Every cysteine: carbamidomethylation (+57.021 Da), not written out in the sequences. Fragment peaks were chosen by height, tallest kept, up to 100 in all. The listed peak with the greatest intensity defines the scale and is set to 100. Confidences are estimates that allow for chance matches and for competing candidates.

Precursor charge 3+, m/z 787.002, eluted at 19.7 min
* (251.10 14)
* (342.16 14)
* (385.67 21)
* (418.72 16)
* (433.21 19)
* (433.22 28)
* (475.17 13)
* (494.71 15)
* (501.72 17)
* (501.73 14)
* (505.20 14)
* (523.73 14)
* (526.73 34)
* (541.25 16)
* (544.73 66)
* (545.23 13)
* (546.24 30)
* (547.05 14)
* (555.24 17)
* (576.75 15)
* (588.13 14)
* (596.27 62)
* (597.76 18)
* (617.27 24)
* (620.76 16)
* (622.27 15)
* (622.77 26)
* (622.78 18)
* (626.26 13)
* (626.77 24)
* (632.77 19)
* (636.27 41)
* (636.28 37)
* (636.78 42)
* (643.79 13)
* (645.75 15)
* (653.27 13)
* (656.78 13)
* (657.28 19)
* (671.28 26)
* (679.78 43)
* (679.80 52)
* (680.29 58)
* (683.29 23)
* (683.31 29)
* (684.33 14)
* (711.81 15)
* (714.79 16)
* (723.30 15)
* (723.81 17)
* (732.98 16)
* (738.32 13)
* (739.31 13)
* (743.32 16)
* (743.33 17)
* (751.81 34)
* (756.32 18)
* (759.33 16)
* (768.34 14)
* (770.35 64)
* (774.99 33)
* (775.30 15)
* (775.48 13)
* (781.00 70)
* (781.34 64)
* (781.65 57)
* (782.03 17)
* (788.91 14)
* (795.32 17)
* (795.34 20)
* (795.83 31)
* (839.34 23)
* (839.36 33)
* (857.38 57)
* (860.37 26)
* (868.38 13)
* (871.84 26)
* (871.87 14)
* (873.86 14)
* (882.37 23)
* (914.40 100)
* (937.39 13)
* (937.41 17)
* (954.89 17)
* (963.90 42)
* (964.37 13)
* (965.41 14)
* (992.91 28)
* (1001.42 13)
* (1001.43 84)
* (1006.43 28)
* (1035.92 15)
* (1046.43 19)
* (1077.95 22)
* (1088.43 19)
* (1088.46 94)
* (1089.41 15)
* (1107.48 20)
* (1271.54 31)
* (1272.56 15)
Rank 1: FGGSGGRGSSSGGGYSSGSSSYGSGGR, near certain, 99%
Modifications: none
Elemental formula: C93H139N33O40
Explained intensity: 48%
From protein: Keratin, type II cytoskeletal 2 epidermal (KRT2, P35908)
Protein positions: 518-544
Measured neutral mass: 2357.984 Da
Order not fixed by the main ion series: F1-G2, G3-S11, G23-S24, G25-R27
Interpreted peaks: 342.16 -> y7(2+) | 385.67 -> y8(2+) | 433.22 -> y5 | 544.73 -> y12(2+) | 546.24 -> b14-NH3(2+) | 596.27 -> y6 | 617.27 -> y13-H2O(2+) | 626.26 -> y13(2+) | 636.27 -> b15(2+) | 671.28 -> b16-NH3(2+) | 679.80 -> b16(2+) | 683.29 -> y15(2+) | 683.31 -> y7 | 711.81 -> y16(2+) | 714.79 -> b17-NH3(2+) | 723.30 -> b17(2+) | 743.32 -> b18-NH3(2+) | 751.81 -> b18(2+) | 770.35 -> y8 | 781.00 -> prec-H2O(3+) | 795.34 -> b19(2+) | 839.36 -> y9-H2O | 857.38 -> y9 | 873.86 -> b21-NH3(2+) | 882.37 -> b21(2+) | 914.40 -> y10 | 937.41 -> b11 | 954.89 -> b22-H2O(2+) | 963.90 -> b22(2+) | 1001.43 -> y11 | 1035.92 -> b24(2+) | 1077.95 -> y25(2+) | 1088.46 -> y12 | 1271.54 -> b15

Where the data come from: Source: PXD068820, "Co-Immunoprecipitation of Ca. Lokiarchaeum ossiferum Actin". The sample was taken from Candidatus Lokiarchaeum ossiferum. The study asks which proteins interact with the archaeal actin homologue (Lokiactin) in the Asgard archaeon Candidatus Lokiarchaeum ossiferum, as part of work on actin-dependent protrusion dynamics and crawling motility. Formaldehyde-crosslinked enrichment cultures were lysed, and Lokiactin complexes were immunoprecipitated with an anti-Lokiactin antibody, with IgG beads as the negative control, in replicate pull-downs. Recorded for this sample: material: formaldehyde-crosslinked cell lysate; treatment: IgG beads (control); extract: immunoprecipitation, on-bead digest. Protease for the digest: trypsin. Spectra from timsTOF HT.